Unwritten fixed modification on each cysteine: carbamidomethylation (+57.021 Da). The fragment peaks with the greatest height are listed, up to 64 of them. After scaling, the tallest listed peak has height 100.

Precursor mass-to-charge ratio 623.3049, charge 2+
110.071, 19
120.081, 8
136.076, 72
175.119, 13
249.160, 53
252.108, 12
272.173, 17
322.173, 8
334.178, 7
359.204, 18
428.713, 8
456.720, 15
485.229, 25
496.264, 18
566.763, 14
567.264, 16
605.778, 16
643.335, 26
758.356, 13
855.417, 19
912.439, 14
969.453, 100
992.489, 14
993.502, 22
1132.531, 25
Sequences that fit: {"IYGGPDFHSPR": 0.99}
Molecular formula: C57H80N16O16
Precursor mass error: +1.1 ppm
Explained intensity: 88%
Cleavages seen: 10 of 10
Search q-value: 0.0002
From protein: Cubilin (CUBN, O60494)
Position in protein: 1451-1461
Taxon: Homo sapiens
Specificity: one end was not made by the enzyme
Matched peaks: y9 (969.45), imm Y (136.08), a2 (249.16), y5 (643.34), y10 (1132.53), y9++ (485.23), imm H (110.07), y7 (855.42), y3 (359.20), y4 (496.26), y2 (272.17), y10++ isotope (567.26), y8++ (456.72), y8 (912.44), y10++ (566.76), y6 (758.36), y1 (175.12), imm F (120.08), y5++ (322.17), b3 (334.18)

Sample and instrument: Sample organism: Homo sapiens. Cleaved with trypsin. Fragmentation mode: HCD.